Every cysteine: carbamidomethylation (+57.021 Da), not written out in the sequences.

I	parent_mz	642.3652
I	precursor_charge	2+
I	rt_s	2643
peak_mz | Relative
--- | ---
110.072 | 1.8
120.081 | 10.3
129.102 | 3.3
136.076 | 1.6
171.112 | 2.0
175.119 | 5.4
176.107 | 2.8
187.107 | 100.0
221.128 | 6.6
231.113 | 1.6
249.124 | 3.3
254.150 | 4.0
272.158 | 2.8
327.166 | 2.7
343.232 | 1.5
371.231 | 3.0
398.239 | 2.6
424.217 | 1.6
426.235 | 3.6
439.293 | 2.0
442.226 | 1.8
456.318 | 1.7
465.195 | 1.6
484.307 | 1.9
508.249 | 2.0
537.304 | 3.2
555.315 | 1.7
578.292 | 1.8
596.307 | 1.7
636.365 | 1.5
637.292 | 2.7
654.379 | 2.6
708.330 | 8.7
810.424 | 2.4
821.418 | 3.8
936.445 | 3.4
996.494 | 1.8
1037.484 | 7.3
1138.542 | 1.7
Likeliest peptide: IGTLVSTPTAGVPA
How sure: 0.90
PTMs: none | Calculated mass: 1282.7133 Da | Error: +2.0 ppm | Explained intensity: 58% | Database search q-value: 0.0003 | Protein: Uridylate kinase (pyrH, A0A9R0U7B0) | Location: 234-247 | Taxon: Amycolatopsis mediterranei | Neutral mass: 1282.716 Da
Peaks accounted for:
  171.112 b(2)
  187.107 y(2)
  254.150 b(3)-H2O
  272.158 b(3)
  327.166 PTAG internal
  371.231 GTLV internal
  426.235 PTAGV internal
  456.318 a(5)
  484.307 b(5)
  654.379 b(7)-H2O
Looks chimeric with: FTTDIAEFADR (2+, m/z 643.31): y(1) 175.119, b(2) 249.124, b(4) 465.195, y(4) 508.249, y(5) 637.292, y(6) 708.330, y(7) 821.418, y(8) 936.445, y(9) 1037.484, y(10) 1138.542

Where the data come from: Taxonomy: Amycolatopsis mediterranei S699. Sample conditions: material: cells. The peptides come from proteins digested with trypsin. Instrument of acquisition: Q Exactive.